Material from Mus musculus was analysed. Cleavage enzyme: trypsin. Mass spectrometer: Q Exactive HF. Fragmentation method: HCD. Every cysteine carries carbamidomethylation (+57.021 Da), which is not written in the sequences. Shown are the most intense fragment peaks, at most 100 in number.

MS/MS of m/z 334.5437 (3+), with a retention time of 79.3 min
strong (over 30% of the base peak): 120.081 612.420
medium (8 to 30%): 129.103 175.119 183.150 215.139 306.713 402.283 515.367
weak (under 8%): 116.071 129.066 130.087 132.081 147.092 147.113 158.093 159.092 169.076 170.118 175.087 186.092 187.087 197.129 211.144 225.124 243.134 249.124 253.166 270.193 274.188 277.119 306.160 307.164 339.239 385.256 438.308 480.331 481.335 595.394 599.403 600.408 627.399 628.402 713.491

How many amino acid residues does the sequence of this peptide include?
It contains 8 residues.

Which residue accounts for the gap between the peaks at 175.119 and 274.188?
The spacing comes out at 99.069. That corresponds to valine (V), residue mass 99.068.

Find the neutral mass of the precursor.
Mass (neutral) 1000.609 Da, computed as (m/z − 1.00728) × 3.

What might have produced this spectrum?
FEIPIKVR, very strong, 99%

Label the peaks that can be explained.
175.119,y1
274.188,y2
402.283,y3
515.367,y4
612.420,y5
306.713,y5++
277.119,b2
158.093,y1-NH3
385.256,y3-NH3
595.394,y5-NH3
249.124,a2
183.150,int(IP-CO)
211.144,int(IP)
215.139,int(EI-CO)
225.124,int(EI-H2O)
243.134,int(EI)
339.239,int(PIK)
438.308,int(PIKV)
120.081,immonium F

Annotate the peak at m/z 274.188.
m/z 274.188 is labelled y2, which refers to the last 2 residues (VR), charge 1+.

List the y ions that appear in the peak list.
y1, y2, y3, y4 and y5.

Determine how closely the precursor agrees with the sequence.
By calculation the m/z is 334.5429, which means an error of +2.3 ppm.